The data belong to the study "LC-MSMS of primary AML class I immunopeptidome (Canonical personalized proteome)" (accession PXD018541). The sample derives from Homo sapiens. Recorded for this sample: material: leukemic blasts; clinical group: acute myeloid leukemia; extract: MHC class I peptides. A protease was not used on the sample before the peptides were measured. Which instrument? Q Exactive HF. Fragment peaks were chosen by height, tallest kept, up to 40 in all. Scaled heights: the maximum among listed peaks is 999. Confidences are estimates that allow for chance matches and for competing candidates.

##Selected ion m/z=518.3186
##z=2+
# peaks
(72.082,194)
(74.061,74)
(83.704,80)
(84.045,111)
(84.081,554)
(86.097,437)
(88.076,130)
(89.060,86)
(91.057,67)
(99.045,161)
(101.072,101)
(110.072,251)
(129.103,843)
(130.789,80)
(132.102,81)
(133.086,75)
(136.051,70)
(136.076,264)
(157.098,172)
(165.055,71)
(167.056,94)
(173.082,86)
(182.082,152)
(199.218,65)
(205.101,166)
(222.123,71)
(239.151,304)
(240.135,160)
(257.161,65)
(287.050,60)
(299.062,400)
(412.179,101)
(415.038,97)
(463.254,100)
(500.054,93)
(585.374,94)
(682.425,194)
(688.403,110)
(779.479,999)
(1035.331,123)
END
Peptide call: KQPPPSIRL, confident
Modifications: none
Chemical formula: C47H82N14O12
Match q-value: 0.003
Precursor neutral mass: 1034.623 Da
Fragment matches: Q-NH3 immonium at 84.045, K-NH3 immonium at 84.081, L/I immonium at 86.097, Q immonium at 101.072, y(1)+ at 132.102, b(2)-H2O+ at 239.151, b(2)-NH3+ at 240.135, b(2)+ at 257.161, y(5)+ at 585.374, y(6)+ at 682.425, y(7)+ at 779.479